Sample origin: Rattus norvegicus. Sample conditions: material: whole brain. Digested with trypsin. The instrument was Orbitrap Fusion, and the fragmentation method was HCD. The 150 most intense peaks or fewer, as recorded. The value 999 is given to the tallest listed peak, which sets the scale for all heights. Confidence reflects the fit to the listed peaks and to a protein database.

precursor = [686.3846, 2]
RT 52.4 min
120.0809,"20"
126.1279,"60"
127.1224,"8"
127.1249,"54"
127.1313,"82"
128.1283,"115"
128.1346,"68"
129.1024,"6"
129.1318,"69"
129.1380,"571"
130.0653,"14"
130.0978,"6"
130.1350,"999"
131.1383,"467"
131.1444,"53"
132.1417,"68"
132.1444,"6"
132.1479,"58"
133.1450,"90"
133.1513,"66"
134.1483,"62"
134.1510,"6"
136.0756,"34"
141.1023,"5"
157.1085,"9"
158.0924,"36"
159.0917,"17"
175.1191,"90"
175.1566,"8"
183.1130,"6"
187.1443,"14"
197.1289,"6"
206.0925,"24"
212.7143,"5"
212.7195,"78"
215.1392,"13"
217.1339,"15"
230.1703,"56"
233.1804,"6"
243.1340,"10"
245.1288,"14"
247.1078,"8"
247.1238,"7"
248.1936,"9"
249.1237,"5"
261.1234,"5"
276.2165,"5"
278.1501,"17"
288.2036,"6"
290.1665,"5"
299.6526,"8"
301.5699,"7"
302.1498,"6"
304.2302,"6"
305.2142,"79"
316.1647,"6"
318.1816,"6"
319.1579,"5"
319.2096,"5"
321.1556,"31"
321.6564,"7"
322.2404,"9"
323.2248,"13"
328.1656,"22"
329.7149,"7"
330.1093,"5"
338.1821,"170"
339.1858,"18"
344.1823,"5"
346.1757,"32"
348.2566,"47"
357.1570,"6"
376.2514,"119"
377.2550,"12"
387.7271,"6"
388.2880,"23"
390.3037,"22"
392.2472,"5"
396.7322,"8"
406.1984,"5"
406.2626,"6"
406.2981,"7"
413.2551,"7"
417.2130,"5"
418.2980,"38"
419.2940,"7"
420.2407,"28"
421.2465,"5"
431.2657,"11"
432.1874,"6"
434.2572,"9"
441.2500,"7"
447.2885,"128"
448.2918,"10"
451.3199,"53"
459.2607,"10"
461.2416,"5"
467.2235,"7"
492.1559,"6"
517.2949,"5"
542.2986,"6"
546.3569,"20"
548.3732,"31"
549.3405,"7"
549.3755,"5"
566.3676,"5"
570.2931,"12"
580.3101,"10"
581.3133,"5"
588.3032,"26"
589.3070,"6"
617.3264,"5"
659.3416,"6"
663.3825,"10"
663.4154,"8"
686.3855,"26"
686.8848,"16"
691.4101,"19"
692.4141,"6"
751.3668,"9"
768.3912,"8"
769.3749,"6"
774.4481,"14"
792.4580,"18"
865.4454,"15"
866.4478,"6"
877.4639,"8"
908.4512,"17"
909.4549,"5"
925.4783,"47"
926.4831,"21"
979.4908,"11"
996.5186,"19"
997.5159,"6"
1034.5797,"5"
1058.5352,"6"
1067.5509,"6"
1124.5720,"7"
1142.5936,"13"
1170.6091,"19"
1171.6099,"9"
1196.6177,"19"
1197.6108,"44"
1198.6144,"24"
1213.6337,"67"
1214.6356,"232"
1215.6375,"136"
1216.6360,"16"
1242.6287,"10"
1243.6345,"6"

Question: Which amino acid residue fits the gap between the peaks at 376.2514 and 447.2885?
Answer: Observed 71.0371, residue mass 71.0371, matched to alanine (A).

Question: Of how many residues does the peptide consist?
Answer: 9 residues long.

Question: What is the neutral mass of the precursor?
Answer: Multiplying (m/z − 1.00728) by 2 gives a neutral mass of 1370.755 Da.

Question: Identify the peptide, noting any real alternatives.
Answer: [TMTpro]-AAPFTLEYR - 0.99

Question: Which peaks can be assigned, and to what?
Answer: 175.12: y1 | 338.18: y2 | 467.22: y3 | 580.31: y4 | 925.48: y7 | 996.52: y8 | 376.25: b1 | 447.29: b2 | 691.41: b4 | 792.46: b5 | 1034.58: b7 | 157.11: y1-18 | 158.09: y1-17 | 321.16: y2-17 | 406.20: y6-17^2 | 908.45: y7-17 | 979.49: y8-17 | 774.45: b5-18 | 348.26: a1 | 419.29: a2 | 663.42: a4 | 686.39: precursor^2 | 316.16: internal APF | 328.17: internal PFT-18 | 344.18: internal TLE | 346.18: internal PFT | 417.21: internal APFT | 459.26: internal PFTL | 588.30: internal PFTLE | 751.37: internal PFTLEY | 120.08: imm F | 136.08: imm Y | 305.21: tag ion | 126.13: tag reporter | 127.12: tag reporter | 127.12: tag reporter | 127.13: tag reporter | 128.13: tag reporter | 128.13: tag reporter | 129.13: tag reporter | 129.14: tag reporter | 130.14: tag reporter | 131.14: tag reporter | 131.14: tag reporter | 132.14: tag reporter | 132.14: tag reporter | 132.15: tag reporter | 133.15: tag reporter | 133.15: tag reporter | 134.15: tag reporter | 134.15: tag reporter | 339.19: y2 M+1 | 377.26: b1 M+1 | 448.29: b2 M+1 | 581.31: y4 M+1 | 589.31: internal PFTLE M+1 | 686.88: precursor^2 M+1 | 692.41: b4 M+1 | 909.45: y7-17 M+1 | 926.48: y7 M+1 | 997.52: y8 M+1

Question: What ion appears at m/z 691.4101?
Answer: The annotation at m/z 691.4101 is b4, which stands for the first 4 residues (AAPF), charge 1+.

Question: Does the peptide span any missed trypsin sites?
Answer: Count: 0.

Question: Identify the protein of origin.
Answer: inorganic diphosphatase (Ppa1, Q499R7), residues 52 to 60.